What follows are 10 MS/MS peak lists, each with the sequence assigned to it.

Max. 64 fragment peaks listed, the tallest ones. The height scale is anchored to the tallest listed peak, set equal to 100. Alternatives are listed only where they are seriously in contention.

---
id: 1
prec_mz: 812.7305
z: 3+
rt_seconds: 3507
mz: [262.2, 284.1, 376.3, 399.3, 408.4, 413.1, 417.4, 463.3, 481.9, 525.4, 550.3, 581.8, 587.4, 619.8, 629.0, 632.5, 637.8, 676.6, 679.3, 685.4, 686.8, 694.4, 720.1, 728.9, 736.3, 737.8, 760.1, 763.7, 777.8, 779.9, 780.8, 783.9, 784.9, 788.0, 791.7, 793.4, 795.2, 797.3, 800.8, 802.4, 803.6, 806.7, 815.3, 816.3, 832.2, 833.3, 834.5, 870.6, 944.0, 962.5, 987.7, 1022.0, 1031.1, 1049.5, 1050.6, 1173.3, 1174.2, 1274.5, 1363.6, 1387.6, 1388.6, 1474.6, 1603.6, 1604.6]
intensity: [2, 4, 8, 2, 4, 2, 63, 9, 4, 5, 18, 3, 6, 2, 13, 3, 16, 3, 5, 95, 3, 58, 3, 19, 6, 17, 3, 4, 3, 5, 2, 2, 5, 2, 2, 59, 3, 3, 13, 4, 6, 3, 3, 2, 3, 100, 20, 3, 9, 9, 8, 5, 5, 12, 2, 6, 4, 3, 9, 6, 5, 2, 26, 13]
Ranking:
* [TMT6plex]-VENDENNETLSEPGESSK[TMT6plex] - confident, 99%
Molecular formula: C94[13C]8H164N24[15N]2O42; Calculated monoisotopic mass: 2435.1706 Da; Share of listed intensity explained: 84%; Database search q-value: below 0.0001; From protein: Swi5-dependent recombination DNA repair protein 1 homolog (Sfr1, Q8BP27); Measured neutral mass: 2435.170 Da; Stretches of unproven order: V1-E8
Labelled peaks:
- 833.3: y_6
- 685.4: b_10-18^2
- 417.4: y_6^2
- 793.4: b_12-18^2
- 694.4: b_10^2
- 1603.6: b_12
- 834.5: y_6+i
- 728.9: b_11-18^2
- 550.3: y_3
- 737.8: b_11^2
- 637.8: b_9^2
- 629.0: b_9-18^2
- 1604.6: b_12+i
- 1049.5: y_8
- 463.3: y_2
- 944.0: b_15^2
- 962.5: y_7
- 376.3: y_1
- 736.3: y_5
- 1387.6: b_10
- 1173.3: b_8
- 525.4: y_8^2
- 679.3: y_4
- 1388.6: b_10+i
- 1031.1: b_17^2
- 1022.0: b_17-18^2
- 1174.2: b_8+i
- 481.9: y_7^2
- 581.8: y_9^2
- 1274.5: b_9
- 632.5: y_10^2
- 1050.6: y_8+i
- 1474.6: b_11

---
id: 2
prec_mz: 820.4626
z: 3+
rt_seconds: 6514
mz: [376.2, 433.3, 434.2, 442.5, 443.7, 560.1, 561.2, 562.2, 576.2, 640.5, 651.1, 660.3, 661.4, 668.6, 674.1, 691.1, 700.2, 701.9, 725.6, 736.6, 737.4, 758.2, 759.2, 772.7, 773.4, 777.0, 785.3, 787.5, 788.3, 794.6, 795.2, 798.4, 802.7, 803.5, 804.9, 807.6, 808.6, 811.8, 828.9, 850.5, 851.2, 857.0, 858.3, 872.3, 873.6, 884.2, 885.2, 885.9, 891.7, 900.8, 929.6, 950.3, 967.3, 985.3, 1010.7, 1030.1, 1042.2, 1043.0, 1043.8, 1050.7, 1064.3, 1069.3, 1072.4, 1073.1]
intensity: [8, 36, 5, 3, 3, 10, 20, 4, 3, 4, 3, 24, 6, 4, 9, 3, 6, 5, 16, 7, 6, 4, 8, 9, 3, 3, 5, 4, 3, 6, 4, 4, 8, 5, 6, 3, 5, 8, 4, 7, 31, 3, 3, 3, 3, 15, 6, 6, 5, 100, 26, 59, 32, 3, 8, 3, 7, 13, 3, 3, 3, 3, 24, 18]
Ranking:
* [TMT6plex]-AVGWGATIMVDAADLVVQGK[TMT6plex] - fairly confident, 90%
Molecular formula: C105[13C]8H185N25[15N]2O31S; Calculated monoisotopic mass: 2458.3660 Da; Share of listed intensity explained: 53%; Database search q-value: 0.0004; From protein: Huntingtin-interacting protein 1 (Hip1, Q8VD75); Measured neutral mass: 2458.366 Da; Stretches of unproven order: A1-G5, A6-L15
Labelled peaks:
- 900.8: b_16^2
- 950.3: b_17^2
- 433.3: y_2
- 967.3: b_8-18
- 851.2: b_15^2
- 660.3: y_4
- 561.2: y_3
- 1043.0: b_19^2
- 759.2: y_5
- 376.2: y_1
- 661.4: y_4+i
- 700.2: b_5
- 434.2: y_2+i
- 562.2: y_3+i

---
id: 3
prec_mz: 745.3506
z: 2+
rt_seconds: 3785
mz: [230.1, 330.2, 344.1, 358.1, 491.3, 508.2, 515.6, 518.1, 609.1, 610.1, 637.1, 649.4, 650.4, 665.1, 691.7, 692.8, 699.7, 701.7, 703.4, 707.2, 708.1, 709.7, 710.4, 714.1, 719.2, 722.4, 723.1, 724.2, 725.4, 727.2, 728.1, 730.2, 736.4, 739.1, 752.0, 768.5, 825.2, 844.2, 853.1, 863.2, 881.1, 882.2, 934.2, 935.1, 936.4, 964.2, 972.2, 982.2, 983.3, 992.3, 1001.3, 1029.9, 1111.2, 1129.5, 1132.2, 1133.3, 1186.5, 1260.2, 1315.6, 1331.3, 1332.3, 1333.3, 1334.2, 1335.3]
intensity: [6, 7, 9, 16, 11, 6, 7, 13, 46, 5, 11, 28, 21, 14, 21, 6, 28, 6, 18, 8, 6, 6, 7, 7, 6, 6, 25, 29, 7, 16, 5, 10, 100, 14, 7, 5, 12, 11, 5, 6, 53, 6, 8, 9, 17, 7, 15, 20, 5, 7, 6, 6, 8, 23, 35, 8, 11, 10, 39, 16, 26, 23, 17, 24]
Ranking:
* [TMT6plex]-QC[Carbamidomethyl]FSETFGER - confident, 99%
Molecular formula: C61[13C]4H97N16[15N]O21S; Calculated monoisotopic mass: 1488.6870 Da; Share of listed intensity explained: 51%; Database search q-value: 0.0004; From protein: Putative ATP-dependent RNA helicase DHX57 (Dhx57, Q6P5D3); Measured neutral mass: 1488.687 Da; Stretches of unproven order: none
Labelled peaks:
- 736.4: precursor-18^2
- 881.1: b_5
- 609.1: y_5
- 1315.6: b_9
- 1132.2: y_9
- 724.2: a_4
- 1129.5: b_7
- 982.2: b_6
- 358.1: b_1
- 972.2: y_8
- 665.1: b_3
- 518.1: b_2
- 825.2: y_7
- 637.1: a_3
- 1186.5: b_8
- 1133.3: y_9+i
- 1111.2: b_7-18
- 752.0: b_4
- 964.2: b_6-18
- 330.2: a_1
- 508.2: y_4
- 882.2: b_5+i
- 863.2: b_5-18
- 983.3: b_6+i
- 610.1: y_5+i

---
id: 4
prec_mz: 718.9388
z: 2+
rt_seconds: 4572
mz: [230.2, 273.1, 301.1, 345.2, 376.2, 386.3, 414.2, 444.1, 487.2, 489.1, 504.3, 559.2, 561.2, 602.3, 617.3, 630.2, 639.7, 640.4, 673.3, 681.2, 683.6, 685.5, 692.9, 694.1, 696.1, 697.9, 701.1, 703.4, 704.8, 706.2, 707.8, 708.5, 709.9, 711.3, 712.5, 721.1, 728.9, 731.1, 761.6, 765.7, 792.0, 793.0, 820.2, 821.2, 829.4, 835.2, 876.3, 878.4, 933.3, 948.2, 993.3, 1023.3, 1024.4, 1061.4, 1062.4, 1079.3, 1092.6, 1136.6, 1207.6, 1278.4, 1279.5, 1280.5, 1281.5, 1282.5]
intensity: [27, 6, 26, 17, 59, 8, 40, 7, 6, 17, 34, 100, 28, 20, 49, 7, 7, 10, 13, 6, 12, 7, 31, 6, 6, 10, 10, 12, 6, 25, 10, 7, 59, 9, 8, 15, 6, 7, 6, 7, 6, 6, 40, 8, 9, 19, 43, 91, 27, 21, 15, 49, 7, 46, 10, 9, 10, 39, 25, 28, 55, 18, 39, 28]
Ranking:
* [TMT6plex]-ALFC[Carbamidomethyl]VLQK[TMT6plex] - confident, 99%
Molecular formula: C61[13C]8H115N13[15N]2O15S; Calculated monoisotopic mass: 1435.8627 Da; Share of listed intensity explained: 43%; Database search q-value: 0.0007; From protein: Gasdermin-E (Gsdme, Q9Z2D3); Measured neutral mass: 1435.863 Da; Stretches of unproven order: none
Labelled peaks:
- 709.9: precursor-18^2
- 376.2: y_1
- 617.3: y_3
- 1023.3: y_6
- 1061.4: b_7
- 876.3: y_5
- 414.2: b_2
- 820.2: b_5
- 1136.6: y_7
- 504.3: y_2
- 561.2: b_3
- 933.3: b_6
- 301.1: b_1
- 721.1: b_4
- 1062.4: b_7+i
- 386.3: a_2
- 821.2: b_5+i
- 1024.4: y_6+i
- 273.1: a_1
- 487.2: y_2-17

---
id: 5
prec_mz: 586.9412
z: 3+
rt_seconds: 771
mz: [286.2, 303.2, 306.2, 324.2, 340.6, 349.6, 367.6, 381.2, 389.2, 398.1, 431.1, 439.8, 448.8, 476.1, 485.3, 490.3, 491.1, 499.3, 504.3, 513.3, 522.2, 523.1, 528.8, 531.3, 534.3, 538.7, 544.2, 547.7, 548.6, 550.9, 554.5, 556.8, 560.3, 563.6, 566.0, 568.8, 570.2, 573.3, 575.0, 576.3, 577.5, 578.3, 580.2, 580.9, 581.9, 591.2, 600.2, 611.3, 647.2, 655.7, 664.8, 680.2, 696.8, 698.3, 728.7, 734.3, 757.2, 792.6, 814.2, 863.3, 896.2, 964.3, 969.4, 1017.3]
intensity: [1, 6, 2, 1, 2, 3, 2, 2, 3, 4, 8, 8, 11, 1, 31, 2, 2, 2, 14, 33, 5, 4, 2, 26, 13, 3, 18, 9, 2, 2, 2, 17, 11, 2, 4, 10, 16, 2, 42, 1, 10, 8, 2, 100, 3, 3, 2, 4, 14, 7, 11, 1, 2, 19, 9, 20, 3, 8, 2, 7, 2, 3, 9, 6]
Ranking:
* [TMT6plex]-HEDSPTESSEQGAR - confident, 99%
Molecular formula: C67[13C]4H112N21[15N]O30; Calculated monoisotopic mass: 1757.8019 Da; Share of listed intensity explained: 64%; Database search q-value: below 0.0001; From protein: Apoptosis-stimulating of p53 protein 1 (Ppp1r13b, Q62415); Measured neutral mass: 1757.802 Da; Stretches of unproven order: H1-D3, G12-R14
Labelled peaks:
- 580.9: precursor-18^3
- 575.0: y_11^2
- 513.3: b_7^2
- 531.3: y_10^2
- 734.3: y_7
- 698.3: b_4
- 556.8: b_8^2
- 504.3: b_7-18^2
- 647.2: y_6
- 448.8: b_6^2
- 664.8: b_10^2
- 560.3: y_5
- 728.7: b_11^2
- 547.7: b_8-18^2
- 431.1: y_4
- 863.3: y_8
- 303.2: y_3
- 522.2: y_10-18^2
- 611.3: b_3
- 349.6: b_4^2
- 964.3: y_9
- 367.6: y_7^2

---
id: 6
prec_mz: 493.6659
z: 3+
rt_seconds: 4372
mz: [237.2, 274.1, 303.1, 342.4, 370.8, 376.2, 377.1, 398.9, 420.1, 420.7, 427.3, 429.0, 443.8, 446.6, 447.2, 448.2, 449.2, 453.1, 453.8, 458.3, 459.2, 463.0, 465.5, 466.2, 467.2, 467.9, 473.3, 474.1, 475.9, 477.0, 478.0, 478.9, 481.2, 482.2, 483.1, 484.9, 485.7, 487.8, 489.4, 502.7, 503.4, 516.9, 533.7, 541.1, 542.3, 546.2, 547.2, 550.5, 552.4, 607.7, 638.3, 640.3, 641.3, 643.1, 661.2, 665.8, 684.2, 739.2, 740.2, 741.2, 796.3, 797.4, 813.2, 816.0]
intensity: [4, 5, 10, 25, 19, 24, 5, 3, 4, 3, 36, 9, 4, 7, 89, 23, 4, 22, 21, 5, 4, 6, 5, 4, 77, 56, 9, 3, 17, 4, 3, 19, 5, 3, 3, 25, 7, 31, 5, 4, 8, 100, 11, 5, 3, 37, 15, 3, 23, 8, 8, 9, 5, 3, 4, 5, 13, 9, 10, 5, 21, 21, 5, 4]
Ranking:
* [TMT6plex]-VIVVVGHVAK[TMT6plex] - confident, 99%
Molecular formula: C64[13C]8H125N15[15N]2O15; Calculated monoisotopic mass: 1477.9750 Da; Share of listed intensity explained: 56%; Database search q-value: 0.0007; From protein: TBC domain-containing protein kinase-like protein (Tbck, Q8BM85); Measured neutral mass: 1477.976 Da; Stretches of unproven order: V1-V3
Labelled peaks:
- 516.9: b_8^2
- 447.2: y_2
- 467.2: b_7^2
- 546.2: y_3
- 487.8: precursor-18^3
- 342.4: y_4^2
- 376.2: y_1
- 552.4: b_9^2
- 448.2: y_2+i
- 796.3: b_6
- 370.8: y_5^2
- 547.2: y_3+i
- 740.2: y_5
- 739.2: b_5
- 640.3: b_4
- 377.1: y_1+i
- 741.2: y_5+i
- 541.1: b_3
- 420.1: y_6^2

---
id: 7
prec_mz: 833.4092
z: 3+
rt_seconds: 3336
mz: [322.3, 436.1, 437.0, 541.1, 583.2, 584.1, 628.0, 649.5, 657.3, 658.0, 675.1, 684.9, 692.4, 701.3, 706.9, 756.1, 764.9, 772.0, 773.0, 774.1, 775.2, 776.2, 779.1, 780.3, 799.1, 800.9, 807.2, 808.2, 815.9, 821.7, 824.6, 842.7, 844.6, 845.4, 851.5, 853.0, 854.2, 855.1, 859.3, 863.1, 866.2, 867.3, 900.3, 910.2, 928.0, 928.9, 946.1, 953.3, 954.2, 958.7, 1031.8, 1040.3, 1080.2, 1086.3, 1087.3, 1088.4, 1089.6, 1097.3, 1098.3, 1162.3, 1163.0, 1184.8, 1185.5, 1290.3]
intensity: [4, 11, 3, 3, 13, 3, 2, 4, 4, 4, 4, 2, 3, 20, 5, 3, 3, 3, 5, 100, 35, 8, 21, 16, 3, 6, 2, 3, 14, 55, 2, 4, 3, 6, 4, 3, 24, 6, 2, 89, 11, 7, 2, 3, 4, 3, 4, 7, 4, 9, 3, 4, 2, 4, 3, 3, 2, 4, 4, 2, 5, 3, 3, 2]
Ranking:
* [TMT6plex]-NTETVPSQNNSGSSSPVFNFR - confident, 99%
Molecular formula: C103[13C]4H165N30[15N]O38; Calculated monoisotopic mass: 2497.2036 Da; Share of listed intensity explained: 59%; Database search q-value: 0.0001; From protein: Calmodulin-regulated spectrin-associated protein 3 (Camsap3, Q80VC9); Measured neutral mass: 2497.206 Da; Stretches of unproven order: N1-T4, P6-Q8, N9-S11, P16-V17, N19-R21
Labelled peaks:
- 774.1: b_5
- 863.1: y_16^2
- 775.2: b_5+i
- 779.1: y_6
- 701.3: b_11^2
- 583.2: y_4
- 866.2: y_7
- 436.1: y_3
- 958.7: b_17^2
- 867.3: y_7+i
- 953.3: y_8
- 706.9: y_13^2
- 954.2: y_8+i
- 1097.3: y_10
- 1086.3: b_8
- 1040.3: y_9
- 675.1: b_4
- 584.1: y_4+i
- 437.0: y_3+i
- 1087.3: b_8+i

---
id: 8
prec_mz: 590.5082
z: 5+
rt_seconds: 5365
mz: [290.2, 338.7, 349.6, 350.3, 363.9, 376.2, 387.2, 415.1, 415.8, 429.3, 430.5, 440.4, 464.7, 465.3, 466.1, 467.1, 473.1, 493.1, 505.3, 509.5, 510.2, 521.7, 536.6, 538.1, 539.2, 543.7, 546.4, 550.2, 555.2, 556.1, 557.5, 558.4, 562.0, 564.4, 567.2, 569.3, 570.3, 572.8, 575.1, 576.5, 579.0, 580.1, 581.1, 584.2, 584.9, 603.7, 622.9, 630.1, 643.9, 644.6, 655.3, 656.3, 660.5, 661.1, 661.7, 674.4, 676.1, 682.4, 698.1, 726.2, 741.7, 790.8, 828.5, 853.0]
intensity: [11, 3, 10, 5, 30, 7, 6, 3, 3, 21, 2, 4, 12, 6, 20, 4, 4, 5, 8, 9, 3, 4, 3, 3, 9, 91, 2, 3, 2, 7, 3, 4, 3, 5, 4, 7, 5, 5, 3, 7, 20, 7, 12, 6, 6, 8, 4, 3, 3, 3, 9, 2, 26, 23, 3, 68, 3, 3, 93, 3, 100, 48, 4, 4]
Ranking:
* [TMT6plex]-VHLFMAGGYDDRIPENVEHYK[TMT6plex] - confident, 99%
Molecular formula: C128[13C]8H204N32[15N]2O37S; Calculated monoisotopic mass: 2947.5056 Da; Share of listed intensity explained: 69%; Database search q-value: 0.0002; From protein: Alpha-1,3/1,6-mannosyltransferase ALG2 (Alg2, Q9DBE8); Measured neutral mass: 2947.505 Da; Stretches of unproven order: V1-H2, G8-D10, R12-H19
Labelled peaks:
- 741.7: y_17^3
- 698.1: y_16^3
- 543.7: y_11^3
- 674.4: y_15^3
- 790.8: y_18^3
- 363.9: b_4^2
- 660.5: b_10^2
- 429.3: b_5^2
- 466.1: b_2
- 464.7: b_6^2
- 290.2: b_3^2
- 655.3: y_14^3
- 539.2: y_2
- 505.3: y_10^3
- 376.2: y_1
- 467.1: b_2+i
- 726.2: b_4

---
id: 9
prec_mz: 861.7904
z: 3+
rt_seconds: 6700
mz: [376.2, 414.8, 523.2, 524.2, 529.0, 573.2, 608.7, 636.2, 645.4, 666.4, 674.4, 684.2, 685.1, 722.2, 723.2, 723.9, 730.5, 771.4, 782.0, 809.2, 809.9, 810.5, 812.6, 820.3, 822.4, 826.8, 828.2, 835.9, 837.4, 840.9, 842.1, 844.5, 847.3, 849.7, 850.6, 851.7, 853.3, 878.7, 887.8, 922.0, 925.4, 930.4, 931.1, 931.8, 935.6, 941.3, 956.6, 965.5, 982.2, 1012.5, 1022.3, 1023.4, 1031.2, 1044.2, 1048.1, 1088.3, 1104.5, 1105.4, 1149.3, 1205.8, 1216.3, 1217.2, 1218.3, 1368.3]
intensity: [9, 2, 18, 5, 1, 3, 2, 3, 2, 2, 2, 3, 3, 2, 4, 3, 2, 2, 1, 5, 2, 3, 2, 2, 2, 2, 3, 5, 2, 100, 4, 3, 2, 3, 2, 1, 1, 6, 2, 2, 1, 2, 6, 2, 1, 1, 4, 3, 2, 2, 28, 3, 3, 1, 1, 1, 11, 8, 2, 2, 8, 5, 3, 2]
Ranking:
* [TMT6plex]-MQAQASIEGAPEVTMSSLFK[TMT6plex] - fairly confident, 90%
Molecular formula: C107[13C]8H189N25[15N]2O35S2; Calculated monoisotopic mass: 2582.3490 Da; Share of listed intensity explained: 31%; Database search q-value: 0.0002; From protein: Mitochondrial adenyl nucleotide antiporter SLC25A25 (Slc25a25, A2ASZ8); Measured neutral mass: 2582.349 Da; Stretches of unproven order: M1-A10, P11-V13, T14-M15
Labelled peaks:
- 1022.3: b_18-18^2 or b_18-17^2
- 523.2: y_2
- 1104.5: b_19^2
- 376.2: y_1
- 1216.3: b_10
- 1217.2: b_10+i
- 524.2: y_2+i
- 723.2: y_4
- 810.5: y_5
- 636.2: y_3
- 684.2: y_10^2
- 608.7: b_10^2
- 771.4: b_13^2

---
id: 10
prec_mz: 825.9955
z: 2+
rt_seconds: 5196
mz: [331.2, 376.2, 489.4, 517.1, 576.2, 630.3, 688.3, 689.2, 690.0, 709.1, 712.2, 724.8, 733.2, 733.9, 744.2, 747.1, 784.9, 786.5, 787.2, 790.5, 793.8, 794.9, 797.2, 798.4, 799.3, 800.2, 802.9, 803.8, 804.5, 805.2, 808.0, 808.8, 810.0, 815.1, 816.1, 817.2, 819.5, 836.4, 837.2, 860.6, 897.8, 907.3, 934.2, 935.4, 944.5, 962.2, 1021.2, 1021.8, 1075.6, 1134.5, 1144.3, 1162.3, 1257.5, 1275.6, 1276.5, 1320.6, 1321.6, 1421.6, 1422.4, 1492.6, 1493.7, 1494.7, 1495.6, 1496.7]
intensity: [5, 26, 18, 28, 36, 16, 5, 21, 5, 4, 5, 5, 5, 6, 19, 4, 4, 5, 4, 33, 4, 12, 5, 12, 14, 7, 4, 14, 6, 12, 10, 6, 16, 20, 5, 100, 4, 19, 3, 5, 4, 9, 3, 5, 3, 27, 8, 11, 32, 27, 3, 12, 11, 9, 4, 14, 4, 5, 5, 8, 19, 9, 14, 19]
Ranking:
* [TMT6plex]-TGELNAFLSLK[TMT6plex] - confident, 99%
Molecular formula: C70[13C]8H129N15[15N]2O21; Calculated monoisotopic mass: 1649.9758 Da; Share of listed intensity explained: 60%; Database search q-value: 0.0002; From protein: SANT and BTB domain regulator of class switch recombination (Sanbr, Q68FF0); Measured neutral mass: 1649.976 Da; Stretches of unproven order: G2-E3
Labelled peaks:
- 817.2: precursor-18^2
- 576.2: y_3
- 1075.6: b_8
- 517.1: b_3
- 1134.5: y_8
- 962.2: b_7
- 376.2: y_1
- 689.2: y_4
- 815.1: b_6
- 836.4: y_5
- 744.2: b_5
- 489.4: y_2
- 630.3: b_4
- 1320.6: y_10
- 1162.3: b_9
- 1257.5: b_10-18
- 907.3: y_6
- 1275.6: b_10
- 331.2: b_1
- 690.0: y_4+i
- 797.2: b_6-18
- 816.1: b_6+i
- 819.5: y_5-17
- 1321.6: y_10+i
- 1276.5: b_10+i
- 837.2: y_5+i
- 944.5: b_7-18

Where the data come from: Taxonomy: Mus musculus. The protein sample was treated with trypsin for digestion. MS2 fragmentation method: CID. MS2 resolution: low (0.5 m/z tolerance).